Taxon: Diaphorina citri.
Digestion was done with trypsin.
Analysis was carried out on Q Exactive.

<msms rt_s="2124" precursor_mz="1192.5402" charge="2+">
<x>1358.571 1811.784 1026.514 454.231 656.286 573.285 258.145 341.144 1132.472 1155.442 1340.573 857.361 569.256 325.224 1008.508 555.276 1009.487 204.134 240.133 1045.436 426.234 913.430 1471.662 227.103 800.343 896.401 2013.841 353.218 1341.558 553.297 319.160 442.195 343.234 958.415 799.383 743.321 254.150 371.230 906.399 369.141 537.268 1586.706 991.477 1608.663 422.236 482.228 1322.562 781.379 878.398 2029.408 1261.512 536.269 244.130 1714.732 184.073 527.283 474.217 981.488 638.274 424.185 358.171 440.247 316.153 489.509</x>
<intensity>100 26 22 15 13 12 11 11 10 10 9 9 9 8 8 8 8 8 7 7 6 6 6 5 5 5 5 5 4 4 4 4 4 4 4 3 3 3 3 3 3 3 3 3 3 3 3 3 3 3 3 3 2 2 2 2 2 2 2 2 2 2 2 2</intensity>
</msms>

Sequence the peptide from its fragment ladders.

Charge 2+ and m/z 1192.5402 put the neutral mass of the precursor at 2383.066 Da.

In the y series, reading runs from the C-terminus and begins at water plus a proton (19.018):
y2 204.134: +185.116 = a gap that fits G + K (order open)
y3 319.160: +115.026 = D
y4 482.228: +163.068 = Y
y5 569.256: +87.028 = S
y6 656.286: +87.030 = S
y7 743.321: +87.035 = S
y8 800.343: +57.022 = G
y9 857.361: +57.018 = G
y10 958.415: +101.054 = T
y11 1045.436: +87.021 = S
y12 1132.472: +87.036 = S
y13 1261.512: +129.040 = E
y14 1358.571: +97.059 = P
y15 1471.662: +113.091 = L/I
y17 1714.732: +243.070 = a gap that fits D + Q, or E + N (order open)
y18 1811.784: +97.052 = P
y20 2013.841: +202.057 = a gap that fits D + S (order open)
Final y -> MH+: 370.23 = a gap, left open

With a proton (1.007) as the starting point, the b ladder from the N-terminus reads:
b? 258.145: +257.138 = a gap that fits E + K, or R + T (order open)
b? 371.230: +113.085 = L/I
b? 573.285: +202.055 = a gap that fits D + S (order open)
b? 799.383: +226.098 = a gap that fits E + P (order open)
b? 913.430: +114.047 = N
b? 1026.514: +113.084 = L/I

The complement of y 1714.732 lies 129.03 from b 799.383: E

These steps get as far as <257.138>L<202.055>PENLPESSTGGSSSYD<185.116>, leaving the gaps open. Any L could be I.

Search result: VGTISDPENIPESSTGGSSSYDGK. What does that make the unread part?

VGT accounts for the 257.138 gap (calc. 257.138).
SD accounts for the 202.055 gap (calc. 202.059).
GK accounts for the 185.116 gap (calc. 185.116).
The whole peptide comes to 2383.066 Da, against 2383.066 measured.

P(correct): 99%
Peak assignments:
y2: 204.134
internal PE: 227.103
b3-H2O: 240.133
b3: 258.145
y3: 319.160
internal PEN: 341.144
a4: 343.234
b4-H2O: 353.218
b4: 371.230
b5-H2O: 440.247
internal PENI: 454.231
y4: 482.228
b6-H2O: 555.276
y5: 569.256
b6: 573.285
y6-H2O: 638.274
y6: 656.286
y7: 743.321
b8-H2O: 781.379
b8: 799.383
y8: 800.343
y9: 857.361
b9-NH3: 896.401
y18++: 906.399
b9: 913.430
y10: 958.415
b10-H2O: 1008.508
b10-NH3: 1009.487
b10: 1026.514
y11: 1045.436
y12: 1132.472
y13: 1261.512
y14-H2O: 1340.573
y14-NH3: 1341.558
y14: 1358.571
y15: 1471.662
y17: 1714.732
y18: 1811.784
y20: 2013.841